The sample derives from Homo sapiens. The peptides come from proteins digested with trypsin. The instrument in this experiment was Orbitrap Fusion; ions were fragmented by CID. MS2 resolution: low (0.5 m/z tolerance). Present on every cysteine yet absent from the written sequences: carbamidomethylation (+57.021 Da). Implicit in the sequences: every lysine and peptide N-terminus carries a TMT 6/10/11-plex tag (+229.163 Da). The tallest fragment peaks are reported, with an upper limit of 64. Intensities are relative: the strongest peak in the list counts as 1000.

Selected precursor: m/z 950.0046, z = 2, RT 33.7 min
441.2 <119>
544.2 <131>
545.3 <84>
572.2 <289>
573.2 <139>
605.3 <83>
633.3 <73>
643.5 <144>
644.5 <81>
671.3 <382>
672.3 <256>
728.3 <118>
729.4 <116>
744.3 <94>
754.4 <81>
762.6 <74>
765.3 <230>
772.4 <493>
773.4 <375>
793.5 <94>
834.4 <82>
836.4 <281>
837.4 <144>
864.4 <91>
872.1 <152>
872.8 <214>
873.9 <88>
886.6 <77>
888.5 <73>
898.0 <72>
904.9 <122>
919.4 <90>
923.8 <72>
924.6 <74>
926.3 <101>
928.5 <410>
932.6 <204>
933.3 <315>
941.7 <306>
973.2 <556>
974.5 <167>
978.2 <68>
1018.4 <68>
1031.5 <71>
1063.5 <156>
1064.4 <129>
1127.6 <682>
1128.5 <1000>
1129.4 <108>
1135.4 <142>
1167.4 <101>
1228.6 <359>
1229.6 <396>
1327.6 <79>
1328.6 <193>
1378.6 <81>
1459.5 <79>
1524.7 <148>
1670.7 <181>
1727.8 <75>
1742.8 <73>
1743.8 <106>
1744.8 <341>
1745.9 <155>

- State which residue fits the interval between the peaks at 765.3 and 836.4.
  The spacing comes out at 71.1. That corresponds to alanine (A), residue mass 71.0.

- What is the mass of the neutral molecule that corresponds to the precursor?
  1897.995 Da; that is (m/z − 1.00728) times 2.

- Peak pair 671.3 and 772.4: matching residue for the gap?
  Taking the difference yields 101.1, in agreement with threonine (T), residue mass 101.0.

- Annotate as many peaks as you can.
  605.3 is y3 +TQK, 765.3 is y4 +C, 836.4 is y5 +A, 1127.6 is y8 +PGH, 1228.6 is y9 +T, 1327.6 is y10 +V, 441.2 is b2 +PN, 572.2 is b3 +M, 671.3 is b4 +V, 772.4 is b5 +T, 1063.5 is b8 +PGH, 762.6 is b12++, 754.4 is b5-H2O, 1378.6 is b11-NH3, 544.2 is a3, 744.3 is a5, 573.2 is b3 iso1, 837.4 is y5 iso1, 1064.4 is b8 iso1

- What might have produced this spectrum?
  1) PNMVTPGHACTQK (99%)

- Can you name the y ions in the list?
  y3, y4, y5, y8, y9 and y10.

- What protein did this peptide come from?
  Fructose-bisphosphate aldolase A (ALDOA, P04075), residues 231 to 243.

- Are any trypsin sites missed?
  None were missed.

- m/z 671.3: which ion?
  That's b4 at m/z 671.3, in other words the first 4 residues (PNMV), charge 1+.